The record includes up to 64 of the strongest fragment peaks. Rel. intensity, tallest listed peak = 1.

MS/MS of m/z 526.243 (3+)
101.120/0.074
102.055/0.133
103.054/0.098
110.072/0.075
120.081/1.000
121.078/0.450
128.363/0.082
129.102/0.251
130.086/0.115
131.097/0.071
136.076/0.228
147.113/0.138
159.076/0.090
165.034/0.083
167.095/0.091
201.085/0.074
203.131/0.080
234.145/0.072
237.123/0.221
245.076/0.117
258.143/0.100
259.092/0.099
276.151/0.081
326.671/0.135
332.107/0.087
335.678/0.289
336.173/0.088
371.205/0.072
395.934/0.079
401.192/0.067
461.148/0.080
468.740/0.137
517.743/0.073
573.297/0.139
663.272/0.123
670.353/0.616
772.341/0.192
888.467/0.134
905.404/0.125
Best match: VSDEEEAFPTTHSK, probability 0.90
Calculated monoisotopic mass: 1575.7053 Da
From protein: Formamidopyrimidine-DNA glycosylase catalytic domain-containing protein (LOC112276680, A0A2K1IHH8)
Position in protein: 97-110
Observed mass: 1575.707 Da
Residues the ladder does not order: V1-E6, A7-F8
Peak annotations:
101.120/0.074 [n/a]
102.055/0.133 [imm. E]
103.054/0.098 [n/a]
110.072/0.075 [imm. H]
120.081/1.000 [imm. F]
121.078/0.450 [n/a]
128.363/0.082 [n/a]
129.102/0.251 [y1-H2O]
130.086/0.115 [y1-NH3]
131.097/0.071 [n/a]
136.076/0.228 [n/a]
147.113/0.138 [y1]
159.076/0.090 [n/a]
165.034/0.083 [n/a]
167.095/0.091 [n/a]
201.085/0.074 [n/a]
203.131/0.080 [n/a]
234.145/0.072 [y2]
237.123/0.221 [n/a]
245.076/0.117 [int(DE)]
258.143/0.100 [n/a]
259.092/0.099 [int(EE)]
276.151/0.081 [n/a]
326.671/0.135 [y6-H2O 2+]
332.107/0.087 [int(SDE)]
335.678/0.289 [y6 2+]
336.173/0.088 [n/a]
371.205/0.072 [y3]
395.934/0.079 [n/a]
401.192/0.067 [n/a]
461.148/0.080 [n/a]
468.740/0.137 [n/a]
517.743/0.073 [n/a]
573.297/0.139 [y5]
663.272/0.123 [n/a]
670.353/0.616 [y6]
772.341/0.192 [n/a]
888.467/0.134 [y8]
905.404/0.125 [n/a]

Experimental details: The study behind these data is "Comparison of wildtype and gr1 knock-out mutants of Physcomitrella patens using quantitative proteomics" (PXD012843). The biological material was derived from Physcomitrium patens. Protein digestion was performed with trypsin. Data were collected with HCD fragmentation on Q Exactive.